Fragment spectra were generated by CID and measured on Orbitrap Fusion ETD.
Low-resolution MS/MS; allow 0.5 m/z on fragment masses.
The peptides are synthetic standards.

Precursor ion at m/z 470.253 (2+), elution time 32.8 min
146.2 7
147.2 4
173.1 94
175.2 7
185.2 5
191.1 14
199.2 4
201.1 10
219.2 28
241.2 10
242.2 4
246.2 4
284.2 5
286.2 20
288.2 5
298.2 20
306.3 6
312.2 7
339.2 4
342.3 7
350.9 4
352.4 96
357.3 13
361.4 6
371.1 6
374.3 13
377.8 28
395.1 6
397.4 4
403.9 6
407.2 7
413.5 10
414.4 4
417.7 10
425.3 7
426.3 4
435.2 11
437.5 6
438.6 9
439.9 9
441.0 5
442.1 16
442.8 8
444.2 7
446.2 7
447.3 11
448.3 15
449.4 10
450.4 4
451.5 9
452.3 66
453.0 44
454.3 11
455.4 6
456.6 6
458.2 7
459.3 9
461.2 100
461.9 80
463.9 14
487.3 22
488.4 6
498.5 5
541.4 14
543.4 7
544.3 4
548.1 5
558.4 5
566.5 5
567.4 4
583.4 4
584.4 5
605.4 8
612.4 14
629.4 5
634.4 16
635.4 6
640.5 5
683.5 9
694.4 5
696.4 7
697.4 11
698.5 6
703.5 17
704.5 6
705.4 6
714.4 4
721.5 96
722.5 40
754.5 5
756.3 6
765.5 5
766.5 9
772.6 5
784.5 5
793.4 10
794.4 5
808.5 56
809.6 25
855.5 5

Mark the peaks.
147.2 y1 +K
246.2 y2 +V
374.3 y3 +Q
487.3 y4 +I
634.4 y5 +F
721.5 y6 +S
808.5 y7 +S
219.2 b2 +MS
694.4 b6
793.4 b7 +V
357.3 y3-NH3
703.5 y6-H2O
352.4 y6-H2O++
201.1 b2-H2O
288.2 b3-H2O
435.2 b4-H2O
191.1 a2
461.2 parent-H2O++
488.4 y4 isotope
635.4 y5 isotope
722.5 y6 isotope
794.4 b7 isotope
809.6 y7 isotope

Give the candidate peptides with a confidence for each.
1. MSSFIQVK (prob. 99%)